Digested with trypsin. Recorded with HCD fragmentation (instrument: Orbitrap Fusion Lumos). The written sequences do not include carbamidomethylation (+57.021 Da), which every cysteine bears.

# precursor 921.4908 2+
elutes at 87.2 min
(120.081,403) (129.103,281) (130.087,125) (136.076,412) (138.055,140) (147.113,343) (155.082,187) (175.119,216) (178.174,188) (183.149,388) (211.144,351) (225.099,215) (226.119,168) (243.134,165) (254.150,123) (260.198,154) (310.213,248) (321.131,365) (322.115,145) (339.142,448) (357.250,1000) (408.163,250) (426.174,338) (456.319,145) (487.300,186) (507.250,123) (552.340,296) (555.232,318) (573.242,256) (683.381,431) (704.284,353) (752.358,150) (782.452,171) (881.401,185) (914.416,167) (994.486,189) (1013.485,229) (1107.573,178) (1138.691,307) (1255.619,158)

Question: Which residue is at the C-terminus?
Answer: It is lysine (K).

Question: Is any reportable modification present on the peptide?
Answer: No modification to report.

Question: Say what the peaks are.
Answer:
357.250,y3+
339.142,b3+
683.381,int PIVLEM
120.081,F immonium
183.149,int PI-CO
321.131,b3-H2O+
704.284,b6+
211.144,int PI
147.113,y1+
426.174,b4+
555.232,b5-H2O+
1138.691,y10+
552.340,int PIVLE
129.103,y1-H2O+
573.242,b5+
408.163,b4-H2O+
310.213,int PIV
1013.485,b9+
225.099,int HS
914.416,b8+
243.134,int LE
1255.619,b11+
260.198,y2+
322.115,b3-NH3+
456.319,y4+
130.087,y1-NH3+
507.250,b9++

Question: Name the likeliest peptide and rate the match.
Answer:
- SNHSFMPIVLEMVPLK - near certain, 99%

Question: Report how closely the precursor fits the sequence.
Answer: Theoretical m/z = 921.4863, thus error = +4.9 ppm.

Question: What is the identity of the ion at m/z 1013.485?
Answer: m/z 1013.485 represents b9+, namely the first 9 residues (SNHSFMPIV), charge 1+.

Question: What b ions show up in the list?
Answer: b3, b4, b5, b6, b8, b9 and b11.

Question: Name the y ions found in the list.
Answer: y1, y2, y3, y4 and y10.